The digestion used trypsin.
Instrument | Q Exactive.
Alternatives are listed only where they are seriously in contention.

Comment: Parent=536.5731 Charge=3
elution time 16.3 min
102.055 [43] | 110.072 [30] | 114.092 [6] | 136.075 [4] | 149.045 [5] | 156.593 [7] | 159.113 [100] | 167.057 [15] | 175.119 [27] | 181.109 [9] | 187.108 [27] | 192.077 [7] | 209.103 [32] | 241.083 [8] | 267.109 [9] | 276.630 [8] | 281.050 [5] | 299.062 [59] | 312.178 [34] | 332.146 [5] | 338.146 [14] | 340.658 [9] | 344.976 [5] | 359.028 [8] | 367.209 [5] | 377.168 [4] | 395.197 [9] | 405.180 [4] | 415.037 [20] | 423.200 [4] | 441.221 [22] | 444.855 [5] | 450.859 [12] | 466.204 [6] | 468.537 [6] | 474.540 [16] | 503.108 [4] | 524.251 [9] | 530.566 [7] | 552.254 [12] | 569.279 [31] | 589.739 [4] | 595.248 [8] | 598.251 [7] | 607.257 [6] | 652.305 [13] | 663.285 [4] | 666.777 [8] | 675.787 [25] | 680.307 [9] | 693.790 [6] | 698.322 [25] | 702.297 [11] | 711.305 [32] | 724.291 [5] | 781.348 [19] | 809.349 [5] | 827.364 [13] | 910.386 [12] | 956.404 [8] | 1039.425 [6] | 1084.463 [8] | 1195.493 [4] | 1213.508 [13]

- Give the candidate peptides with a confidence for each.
  SVAHEQEEEQEHR (99%)

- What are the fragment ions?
  a2	159.113
immonium E	102.055
y2	312.178
internal AH	209.103
y11++	711.305
y4	569.279
immonium H	110.072
b2	187.108
y1	175.119
y10++	675.787
y5	698.322
y3	441.221
b7	781.348
y11+++	474.540
internal AHE	338.146
y6	827.364
b6	652.305
y9	1213.508
b8	910.386
y4-NH3	552.254
y10+++	450.859
y11-H2O++	702.297
y5-H2O++	340.658
b5	524.251
internal HE	267.109
internal AH-CO	181.109
y5-H2O	680.307
y7	956.404
y8	1084.463
y4-NH3++	276.630
y10-H2O++	666.777
y9-H2O++	598.251
y2++	156.593
precursor-H2O+++	530.566
y9++	607.257
b9	1039.425
internal AHEQ	466.204
y6-H2O	809.349
y6-H2O++	405.180
y9-H2O	1195.493